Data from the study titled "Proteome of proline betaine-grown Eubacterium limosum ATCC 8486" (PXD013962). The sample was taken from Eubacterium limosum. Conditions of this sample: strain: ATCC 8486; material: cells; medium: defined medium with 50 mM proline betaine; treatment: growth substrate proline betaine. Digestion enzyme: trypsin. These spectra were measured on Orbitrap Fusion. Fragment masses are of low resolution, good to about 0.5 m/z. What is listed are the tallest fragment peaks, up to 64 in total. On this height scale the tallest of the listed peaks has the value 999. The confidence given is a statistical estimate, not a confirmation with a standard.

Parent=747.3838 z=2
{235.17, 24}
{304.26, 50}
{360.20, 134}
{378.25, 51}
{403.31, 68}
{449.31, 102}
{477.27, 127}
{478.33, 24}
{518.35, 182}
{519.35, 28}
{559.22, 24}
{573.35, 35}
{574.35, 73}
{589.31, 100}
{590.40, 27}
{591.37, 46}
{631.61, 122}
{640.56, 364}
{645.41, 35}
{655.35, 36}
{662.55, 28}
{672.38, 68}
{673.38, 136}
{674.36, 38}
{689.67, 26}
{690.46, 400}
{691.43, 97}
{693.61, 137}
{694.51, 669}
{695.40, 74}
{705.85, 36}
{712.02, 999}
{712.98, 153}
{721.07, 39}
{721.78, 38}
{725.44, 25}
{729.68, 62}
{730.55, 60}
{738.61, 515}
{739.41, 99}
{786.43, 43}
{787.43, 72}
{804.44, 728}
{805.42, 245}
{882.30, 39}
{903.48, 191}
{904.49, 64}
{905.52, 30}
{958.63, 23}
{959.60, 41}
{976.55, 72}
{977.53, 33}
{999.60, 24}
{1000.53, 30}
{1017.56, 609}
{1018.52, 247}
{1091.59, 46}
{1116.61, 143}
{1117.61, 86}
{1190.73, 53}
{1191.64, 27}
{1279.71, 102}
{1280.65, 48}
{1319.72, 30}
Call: ITYVNVNTADVER
Chance of being right: 0.99
PTMs: none | Mass error: +0.6 ppm | Intensity explained: 65% | Precursor neutral mass: 1492.753 Da | Residues the ladder does not order: I1-T2, N7-T8
What each peak is:
304.26 → y2
360.20 → b3-H2O
378.25 → b3
403.31 → y3
449.31 → a4
477.27 → b4
478.33 → b4 M+1
518.35 → y4
519.35 → y4 M+1
573.35 → b5-H2O
574.35 → b5-NH3
589.31 → y5
590.40 → y5 M+1
591.37 → b5
631.61 → y11-H2O++
640.56 → y11++
673.38 → b6-NH3 or y6-NH3
690.46 → y6 or b6
738.61 → p-H2O++
804.44 → y7
805.42 → y7 M+1
903.48 → y8
904.49 → y8 M+1
905.52 → b8
958.63 → b9-H2O
959.60 → b9-NH3
976.55 → b9
977.53 → b9 M+1
999.60 → y9-H2O
1000.53 → y9-NH3
1017.56 → y9
1018.52 → y9 M+1
1091.59 → b10
1116.61 → y10
1117.61 → y10 M+1
1190.73 → b11
1191.64 → b11 M+1
1279.71 → y11
1280.65 → y11 M+1
1319.72 → b12